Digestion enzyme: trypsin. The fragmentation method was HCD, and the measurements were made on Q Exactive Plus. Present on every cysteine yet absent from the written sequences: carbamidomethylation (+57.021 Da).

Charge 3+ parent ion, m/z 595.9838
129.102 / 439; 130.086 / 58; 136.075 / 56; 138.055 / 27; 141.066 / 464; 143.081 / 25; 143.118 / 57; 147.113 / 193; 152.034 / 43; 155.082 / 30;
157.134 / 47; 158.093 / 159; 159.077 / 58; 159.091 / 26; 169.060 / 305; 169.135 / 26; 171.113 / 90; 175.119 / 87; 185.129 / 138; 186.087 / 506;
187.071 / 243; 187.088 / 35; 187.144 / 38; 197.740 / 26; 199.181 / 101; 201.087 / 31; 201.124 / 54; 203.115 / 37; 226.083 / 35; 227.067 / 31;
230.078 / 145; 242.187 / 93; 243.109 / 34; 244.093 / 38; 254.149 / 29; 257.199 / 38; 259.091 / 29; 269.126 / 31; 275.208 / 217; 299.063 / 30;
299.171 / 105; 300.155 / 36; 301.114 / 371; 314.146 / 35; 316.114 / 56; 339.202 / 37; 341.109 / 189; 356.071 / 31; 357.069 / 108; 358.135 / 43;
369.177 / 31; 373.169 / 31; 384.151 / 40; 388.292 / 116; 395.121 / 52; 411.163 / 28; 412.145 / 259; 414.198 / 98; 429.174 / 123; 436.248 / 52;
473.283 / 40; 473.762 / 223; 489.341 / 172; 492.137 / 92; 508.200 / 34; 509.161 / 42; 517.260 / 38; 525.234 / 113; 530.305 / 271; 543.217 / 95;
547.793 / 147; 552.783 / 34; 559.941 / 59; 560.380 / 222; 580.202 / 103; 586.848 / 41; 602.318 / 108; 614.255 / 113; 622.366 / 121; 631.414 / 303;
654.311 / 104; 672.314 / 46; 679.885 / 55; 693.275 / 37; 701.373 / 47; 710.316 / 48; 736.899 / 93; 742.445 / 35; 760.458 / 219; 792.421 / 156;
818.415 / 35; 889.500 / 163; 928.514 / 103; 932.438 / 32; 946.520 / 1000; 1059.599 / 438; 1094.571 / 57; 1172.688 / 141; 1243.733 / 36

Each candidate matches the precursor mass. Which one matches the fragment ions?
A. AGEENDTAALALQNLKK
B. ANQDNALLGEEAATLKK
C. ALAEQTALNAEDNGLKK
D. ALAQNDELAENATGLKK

Answer: B
Counting the matched b and y ions gives 3 for A, 22 for B, 5 for C and 4 for D.

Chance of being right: 99%
Fragment annotation: 147.113 is y1 | 275.208 is y2 | 388.292 is y3 | 489.341 is y4 | 560.380 is y5 | 631.414 is y6 | 760.458 is y7 | 889.500 is y8 | 946.520 is y9 | 473.762 is y9^2+ | 1059.599 is y10 | 530.305 is y10^2+ | 1172.688 is y11 | 586.848 is y11^2+ | 1243.733 is y12 | 622.366 is y12^2+ | 736.899 is y14^2+ | 186.087 is b2 | 314.146 is b3 | 429.174 is b4 | 543.217 is b5 | 614.255 is b6 | 129.102 is y1-H2O | 130.086 is y1-NH3 | 257.199 is y2-H2O | 742.445 is y7-H2O | 436.248 is y8-H2O^2+ | 928.514 is y9-H2O | 792.421 is y15-NH3^2+ | 169.060 is b2-NH3 | 411.163 is b4-H2O | 412.145 is b4-NH3 | 710.316 is b7-NH3 | 158.093 is a2 | 143.081 is AA internal | 143.118 is LG-CO internal | 157.134 is AL-CO internal | 159.077 is GE-CO internal | 171.113 is LG internal | 185.129 is AL internal | 187.071 is GE internal | 201.087 is EA internal | 230.078 is DN internal | 242.187 is LK internal | 243.109 is NQ internal | 244.093 is QD internal | 259.091 is EE internal | 299.171 is NAL internal | 300.155 is LGE internal | 301.114 is DNA internal | 316.114 is GEE internal | 358.135 is NQD internal | 414.198 is DNAL internal